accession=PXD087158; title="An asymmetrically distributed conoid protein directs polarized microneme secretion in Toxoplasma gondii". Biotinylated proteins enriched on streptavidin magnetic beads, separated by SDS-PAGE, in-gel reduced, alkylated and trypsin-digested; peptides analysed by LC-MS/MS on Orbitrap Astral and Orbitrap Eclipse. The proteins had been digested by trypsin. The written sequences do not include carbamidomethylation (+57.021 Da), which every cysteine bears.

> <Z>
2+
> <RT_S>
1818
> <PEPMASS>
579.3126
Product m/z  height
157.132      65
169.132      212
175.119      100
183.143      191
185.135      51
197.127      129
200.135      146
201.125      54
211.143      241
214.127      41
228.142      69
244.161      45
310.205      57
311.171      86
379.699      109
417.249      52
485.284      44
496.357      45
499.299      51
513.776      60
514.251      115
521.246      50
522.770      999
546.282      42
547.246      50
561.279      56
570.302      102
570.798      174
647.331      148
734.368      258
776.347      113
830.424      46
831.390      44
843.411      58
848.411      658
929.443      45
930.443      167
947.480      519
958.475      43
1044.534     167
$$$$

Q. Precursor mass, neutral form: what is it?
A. First m/z − 1.00728, then × 2: 1156.611 Da.

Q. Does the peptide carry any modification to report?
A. Modifications to report: none.

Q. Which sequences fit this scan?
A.
- LPVNSTELER [very high]

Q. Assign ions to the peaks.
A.
169.132 → int PV-CO
175.119 → y(1)
197.127 → int PV
211.143 → b(2)
311.171 → int PVN
417.249 → y(3)
522.770 → y(9)++
570.302 → parent-H2O++
570.798 → parent-NH3++
647.331 → y(5)
734.368 → y(6)
831.390 → y(7)-NH3
848.411 → y(7)
947.480 → y(8)
1044.534 → y(9)

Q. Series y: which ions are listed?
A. y1, y3, y5, y6, y7, y8 and y9.

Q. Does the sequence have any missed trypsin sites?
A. Missed cleavages: none.

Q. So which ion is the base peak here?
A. m/z 522.770 is due to y(9)++, that is, the last 9 residues (PVNSTELER), charge 2+.